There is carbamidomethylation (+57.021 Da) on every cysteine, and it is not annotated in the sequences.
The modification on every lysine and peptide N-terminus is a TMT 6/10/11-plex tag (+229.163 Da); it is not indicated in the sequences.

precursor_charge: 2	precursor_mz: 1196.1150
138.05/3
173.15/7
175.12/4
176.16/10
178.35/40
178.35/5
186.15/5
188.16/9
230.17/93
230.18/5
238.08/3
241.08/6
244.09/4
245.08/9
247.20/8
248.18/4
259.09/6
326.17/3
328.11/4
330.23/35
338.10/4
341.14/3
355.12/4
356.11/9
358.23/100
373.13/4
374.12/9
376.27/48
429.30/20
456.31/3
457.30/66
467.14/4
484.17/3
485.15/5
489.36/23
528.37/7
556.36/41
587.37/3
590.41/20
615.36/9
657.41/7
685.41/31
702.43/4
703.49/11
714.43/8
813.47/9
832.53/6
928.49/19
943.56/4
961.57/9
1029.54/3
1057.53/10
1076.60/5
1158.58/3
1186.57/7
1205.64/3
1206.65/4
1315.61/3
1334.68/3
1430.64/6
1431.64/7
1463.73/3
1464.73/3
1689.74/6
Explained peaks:
mz,ion
376.27,y1 +K
489.36,y2 +L
590.41,y3 +T
703.49,y4 +L
832.53,y5 +E
961.57,y6 +E
1076.60,y7 +D
1205.64,y8 +E
1334.68,y9 +E
1463.73,y10 +E
358.23,b1 +Q
457.30,b2 +V
556.36,b3 +V
685.41,b4 +E
813.47,b5 +Q
928.49,b6 +D
1057.53,b7 +E
1186.57,b8 +E
1315.61,b9 +E
1430.64,b10 +D
943.56,y6-H2O
330.23,a1
429.30,a2
528.37,a3
657.41,a4
1029.54,a7
1158.58,a8
241.08,int EE-H2O
244.09,int QD
245.08,int DE
259.09,int EE
355.12,int EQD-H2O
356.11,int DEE-H2O
373.13,int EQD
374.12,int DEE
230.17,whole tag
1206.65,y8 13C
1431.64,b10 13C
1464.73,y10 13C
Best match: QVVEQDEEEDEELTLK (0.99)
Modifications: only the fixed ones
Monoisotopic mass: 2390.2106 Da
Precursor mass error: +2.0 ppm
Explained intensity: 80%
Cleavages seen: 15 of 15
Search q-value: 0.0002
Order taken from the database: none

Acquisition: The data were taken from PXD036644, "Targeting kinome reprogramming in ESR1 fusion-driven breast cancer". Species in the dataset: Homo sapiens and Mus musculus. The enzyme used for digestion was trypsin. Instrument used: LTQ Orbitrap. Fragmentation used: HCD.